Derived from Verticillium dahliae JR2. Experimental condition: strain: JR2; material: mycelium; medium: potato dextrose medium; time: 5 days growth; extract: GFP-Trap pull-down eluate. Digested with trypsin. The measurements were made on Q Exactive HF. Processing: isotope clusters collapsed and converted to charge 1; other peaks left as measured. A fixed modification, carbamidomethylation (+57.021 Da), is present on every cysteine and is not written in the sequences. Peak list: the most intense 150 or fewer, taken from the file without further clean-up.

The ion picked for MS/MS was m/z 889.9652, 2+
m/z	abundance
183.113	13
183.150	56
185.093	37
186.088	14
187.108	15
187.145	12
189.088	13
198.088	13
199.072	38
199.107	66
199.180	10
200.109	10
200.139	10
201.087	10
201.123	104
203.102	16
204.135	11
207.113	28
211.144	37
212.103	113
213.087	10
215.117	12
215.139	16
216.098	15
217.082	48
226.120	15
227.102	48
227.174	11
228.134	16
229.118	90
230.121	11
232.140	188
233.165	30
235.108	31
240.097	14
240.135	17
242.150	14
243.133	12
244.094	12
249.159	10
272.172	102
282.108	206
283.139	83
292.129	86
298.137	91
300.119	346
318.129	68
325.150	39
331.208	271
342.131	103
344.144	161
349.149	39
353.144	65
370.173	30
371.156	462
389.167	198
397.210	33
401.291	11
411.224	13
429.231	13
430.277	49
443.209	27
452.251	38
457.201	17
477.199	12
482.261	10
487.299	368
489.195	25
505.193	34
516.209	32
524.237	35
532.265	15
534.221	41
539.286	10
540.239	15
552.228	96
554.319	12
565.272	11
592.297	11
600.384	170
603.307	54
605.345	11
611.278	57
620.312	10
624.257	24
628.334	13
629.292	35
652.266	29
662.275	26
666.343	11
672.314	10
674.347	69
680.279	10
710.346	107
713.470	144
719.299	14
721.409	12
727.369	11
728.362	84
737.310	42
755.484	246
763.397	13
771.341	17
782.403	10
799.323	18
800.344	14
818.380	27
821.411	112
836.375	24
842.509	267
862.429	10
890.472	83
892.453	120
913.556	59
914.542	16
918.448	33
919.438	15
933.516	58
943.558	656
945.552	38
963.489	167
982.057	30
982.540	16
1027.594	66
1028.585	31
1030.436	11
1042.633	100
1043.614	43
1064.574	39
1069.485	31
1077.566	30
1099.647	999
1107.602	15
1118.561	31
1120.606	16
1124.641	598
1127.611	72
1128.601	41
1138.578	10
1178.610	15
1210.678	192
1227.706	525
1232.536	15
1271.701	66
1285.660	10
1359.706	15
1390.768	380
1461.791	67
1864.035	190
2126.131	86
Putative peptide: DTTAYQGVTELLGVVGR
Estimated confidence: almost certain
Other candidates: none close
Molecular formula: C77H127N21O27
Calculated monoisotopic mass: 1777.9210 Da
Error: -2.9 ppm
Matched intensity: 55%
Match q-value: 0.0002
Protein: Leukotriene A(4) hydrolase (BJF96_g2708, A0A2J8CB68)
Organism: Verticillium dahliae
Observed mass: 1777.916 Da
Ions assigned:
int. VT-H2O 183.113
int. TT-H2O 185.093
int. QG 186.088
a2+ 189.088
b2-H2O+ 199.072
int. LL-CO 199.180
int. VT 201.123
int. TT 203.102
int. AY-CO 207.113
y2-NH3+ 215.117
int. EL-CO 215.139
b2+ 217.082
int. LL 227.174
y2+ 232.140
int. AY 235.108
int. EL 243.133
int. YQ 292.129
b3-H2O+ 300.119
b3+ 318.129
y3+ 331.208
int. YQG 349.149
b4-H2O+ 371.156
b4+ 389.167
y4+ 430.277
y5+ 487.299
a5+ 524.237
b5-H2O+ 534.221
b5+ 552.228
y6+ 600.384
b6-H2O+ 662.275
y7+ 713.470
b7-H2O+ 719.299
b7+ 737.310
b8+ 836.375
y8+ 842.509
y9+ 943.558
y10+ 1042.633
y11+ 1099.647
y12-NH3+ 1210.678
y12+ 1227.706
y13+ 1390.768